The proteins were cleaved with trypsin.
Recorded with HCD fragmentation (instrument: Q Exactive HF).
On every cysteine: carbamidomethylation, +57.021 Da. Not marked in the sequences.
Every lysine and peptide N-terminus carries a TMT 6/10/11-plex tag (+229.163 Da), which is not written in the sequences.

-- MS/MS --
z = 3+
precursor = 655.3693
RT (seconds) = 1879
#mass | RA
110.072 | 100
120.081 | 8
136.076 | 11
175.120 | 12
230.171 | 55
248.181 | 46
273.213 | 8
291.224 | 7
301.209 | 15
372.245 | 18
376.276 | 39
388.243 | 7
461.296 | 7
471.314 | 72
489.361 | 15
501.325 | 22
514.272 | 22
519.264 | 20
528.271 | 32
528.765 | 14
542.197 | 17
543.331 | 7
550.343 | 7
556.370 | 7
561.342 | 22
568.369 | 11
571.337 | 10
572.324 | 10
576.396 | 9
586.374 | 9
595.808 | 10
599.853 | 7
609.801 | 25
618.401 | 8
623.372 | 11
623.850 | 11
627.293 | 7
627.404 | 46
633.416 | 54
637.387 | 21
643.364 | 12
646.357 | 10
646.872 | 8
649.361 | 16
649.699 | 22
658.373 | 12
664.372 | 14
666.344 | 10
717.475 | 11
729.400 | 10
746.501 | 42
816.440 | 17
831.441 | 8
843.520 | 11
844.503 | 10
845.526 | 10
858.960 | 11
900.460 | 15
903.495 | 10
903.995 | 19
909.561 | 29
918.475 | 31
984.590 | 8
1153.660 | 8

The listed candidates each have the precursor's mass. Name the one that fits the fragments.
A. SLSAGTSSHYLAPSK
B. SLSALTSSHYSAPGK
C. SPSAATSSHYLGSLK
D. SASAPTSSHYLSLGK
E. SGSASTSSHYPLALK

Answer: C
A count of matched b and y ions gives 1 for A, 1 for B, 13 for C, 11 for D and 2 for E.

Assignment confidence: confident, 99%
Peak labels:
110.07	H immonium
230.17	intact tag
633.42	y4
746.50	y5
376.28	y1
528.27	b9²⁺
918.48	b8
909.56	y6
609.80	b10²⁺
649.70	prec-NH3³⁺
519.26	b9-H2O²⁺
649.36	prec-H2O³⁺
900.46	b8-H2O
489.36	y2
643.36	b5
136.08	Y immonium
572.32	b4
666.34	b11²⁺
576.40	y3
831.44	b7